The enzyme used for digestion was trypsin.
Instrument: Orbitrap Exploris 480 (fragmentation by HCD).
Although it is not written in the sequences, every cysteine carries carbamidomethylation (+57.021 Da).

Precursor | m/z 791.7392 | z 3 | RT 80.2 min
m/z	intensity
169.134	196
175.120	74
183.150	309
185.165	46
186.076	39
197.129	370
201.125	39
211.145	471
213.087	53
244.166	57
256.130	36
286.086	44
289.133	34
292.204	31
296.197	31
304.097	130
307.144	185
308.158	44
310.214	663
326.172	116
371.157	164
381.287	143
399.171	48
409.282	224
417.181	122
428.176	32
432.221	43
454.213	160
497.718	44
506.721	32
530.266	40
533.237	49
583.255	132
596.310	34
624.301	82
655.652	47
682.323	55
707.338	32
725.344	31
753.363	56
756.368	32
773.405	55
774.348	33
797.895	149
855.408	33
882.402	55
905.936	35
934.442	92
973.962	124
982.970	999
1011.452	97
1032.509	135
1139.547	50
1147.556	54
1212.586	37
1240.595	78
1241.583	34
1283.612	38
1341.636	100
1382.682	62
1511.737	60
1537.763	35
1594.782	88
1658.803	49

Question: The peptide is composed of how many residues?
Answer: The peptide is 22 residues long.

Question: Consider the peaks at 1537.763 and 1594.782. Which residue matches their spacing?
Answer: For a gap of 57.019, the match is glycine (G), with residue mass 57.021.

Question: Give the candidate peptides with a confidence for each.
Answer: VPIVPGTDGPVTTKEEAVEFCK
Estimated probability: 0.99

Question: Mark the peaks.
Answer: 169.134 (a2), 183.150 (PI-CO internal), 197.129 (b2), 201.125 (VT internal), 211.145 (PI internal), 256.130 (PGT internal), 289.133 (y2-H2O), 292.204 (b3-H2O), 307.144 (y2), 310.214 (b3), 371.157 (PGTD internal), 381.287 (a4), 409.282 (b4), 428.176 (PGTDG internal), 454.213 (y3), 497.718 (y8-NH3++), 583.255 (y4), 682.323 (y5), 753.363 (y6), 797.895 (y14++), 855.408 (y15++), 882.402 (y7), 905.936 (y16++), 934.442 (y17++), 973.962 (y18-H2O++), 982.970 (y18++), 1011.452 (y8), 1032.509 (y19++), 1139.547 (y9), 1240.595 (y10), 1341.636 (y11), 1537.763 (y13), 1594.782 (y14)

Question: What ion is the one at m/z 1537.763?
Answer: Peak m/z 1537.763 -> y13: the last 13 residues (PVTTKEEAVEFCK), charge 1+.

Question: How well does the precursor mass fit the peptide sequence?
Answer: The error is +1.0 ppm relative to the theoretical m/z of 791.7384.

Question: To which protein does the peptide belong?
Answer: Pyruvate carboxylase (A0A8R2GAI3), residues 167 to 188 (shared; other genes: 3).

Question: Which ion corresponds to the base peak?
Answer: At m/z 982.970: y18++, corresponding to the last 18 residues (PGTDGPVTTKEEAVEFCK), charge 2+.